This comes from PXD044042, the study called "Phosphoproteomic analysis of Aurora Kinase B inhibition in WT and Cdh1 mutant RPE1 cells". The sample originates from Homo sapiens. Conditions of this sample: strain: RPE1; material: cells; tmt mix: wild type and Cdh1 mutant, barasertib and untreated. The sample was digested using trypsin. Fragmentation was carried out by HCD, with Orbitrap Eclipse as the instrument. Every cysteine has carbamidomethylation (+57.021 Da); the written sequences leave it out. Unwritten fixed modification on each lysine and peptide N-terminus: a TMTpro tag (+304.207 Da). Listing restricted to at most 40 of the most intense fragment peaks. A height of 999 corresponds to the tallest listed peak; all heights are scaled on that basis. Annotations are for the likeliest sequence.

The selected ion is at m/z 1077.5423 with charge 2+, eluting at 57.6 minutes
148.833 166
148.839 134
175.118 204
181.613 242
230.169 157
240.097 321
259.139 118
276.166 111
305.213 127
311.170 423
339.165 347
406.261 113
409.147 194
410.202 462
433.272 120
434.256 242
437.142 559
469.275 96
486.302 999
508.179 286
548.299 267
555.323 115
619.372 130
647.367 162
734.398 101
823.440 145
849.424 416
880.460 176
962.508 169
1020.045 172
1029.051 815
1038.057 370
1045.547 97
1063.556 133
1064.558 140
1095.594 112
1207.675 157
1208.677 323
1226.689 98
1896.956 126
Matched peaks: y1 175.118 | y2-NH3 259.139 | y2 276.166 | tag ion 305.213 | a1 406.261 | b1 434.256 | y4-NH3 469.275 | y4 486.302 | b2 548.299 | y5-H3PO4 555.323 | a3 619.372 | b3 647.367 | b4 734.398 | y8-H3PO4 823.440 | b5 849.424 | y9-H3PO4 880.460 | b6 962.508 | b7-H2O 1045.547 | b7 1063.556 | b7 isotope 1064.558 | y12-H3PO4 1207.675
ID: ENVSDLTLGPGNS[Phospho]PITR [99%]
Modified residues: phosphorylation on S13 | Formula: C82[13C]7H150N23[15N]2O34P | Monoisotopic mass: 2153.0690 Da | Matched intensity: 44% | Bond coverage: 10 of 16 | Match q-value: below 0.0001 | Organism: Homo sapiens